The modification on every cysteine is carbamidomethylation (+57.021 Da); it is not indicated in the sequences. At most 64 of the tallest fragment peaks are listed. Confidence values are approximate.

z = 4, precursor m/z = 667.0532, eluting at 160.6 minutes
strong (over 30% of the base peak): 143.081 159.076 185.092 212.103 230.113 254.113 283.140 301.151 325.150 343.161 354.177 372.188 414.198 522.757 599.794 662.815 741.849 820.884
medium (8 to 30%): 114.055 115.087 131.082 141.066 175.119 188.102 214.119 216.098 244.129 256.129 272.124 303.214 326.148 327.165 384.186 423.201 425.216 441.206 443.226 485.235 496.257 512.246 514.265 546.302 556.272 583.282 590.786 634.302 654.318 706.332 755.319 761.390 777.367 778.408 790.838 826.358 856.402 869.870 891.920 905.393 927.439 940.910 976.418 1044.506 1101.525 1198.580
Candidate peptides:
1) [Acetyl]-AASAAAASAAAASAASGS[Phospho]PGPGEGSAGGEKR [almost certain, 99%]
Mods: acetylation on the N-terminus and phosphorylation on S18; Precursor mass error: +2.3 ppm; Bonds covered: 20 of 30; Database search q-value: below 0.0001; Taxon: Homo sapiens; Precursor neutral mass: 2664.184 Da
Fragment matches: 175.12 (y1), 303.21 (y2), 546.30 (y5), 761.39 (y8), 1044.51 (y11), 522.76 (y11^2+), 1101.53 (y12), 1198.58 (y13), 599.79 (y13^2+), 755.32 (y16^2+), 790.84 (y17^2+), 826.36 (y18^2+), 869.87 (y19^2+), 905.39 (y20^2+), 940.91 (y21^2+), 114.06 (b1), 185.09 (b2), 272.12 (b3), 343.16 (b4), 414.20 (b5), 485.24 (b6), 556.27 (b7), 590.79 (y13-H2O^2+), 634.30 (y14-H3PO4^2+), 662.82 (y15-H3PO4^2+), 706.33 (y16-H3PO4^2+), 741.85 (y17-H3PO4^2+), 777.37 (y18-H3PO4^2+), 820.88 (y19-H3PO4^2+), 891.92 (y21-H3PO4^2+), 254.11 (b3-H2O), 325.15 (b4-H2O), 244.13 (a3), 115.09 (internal AA-CO), 131.08 (internal AS-CO), 141.07 (internal AS-H2O), 143.08 (internal AA), 159.08 (internal AS), 212.10 (internal GPG), 214.12 (internal AAA), 216.10 (internal ASG), 230.11 (internal ASA), 301.15 (internal ASAA), 372.19 (internal GGEK)

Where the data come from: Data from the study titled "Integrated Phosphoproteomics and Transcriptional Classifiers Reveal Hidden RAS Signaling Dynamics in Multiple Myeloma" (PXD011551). Species sampled: Homo sapiens. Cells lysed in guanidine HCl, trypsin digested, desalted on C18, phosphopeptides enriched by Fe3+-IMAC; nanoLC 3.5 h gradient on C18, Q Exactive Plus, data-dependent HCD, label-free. Experimental condition: health: multiple myeloma; strain: MM.1S; extract: phosphopeptide enrichment (Fe3+-IMAC). The peptides come from proteins digested with trypsin. Instrument: Q Exactive Plus (fragmentation by HCD).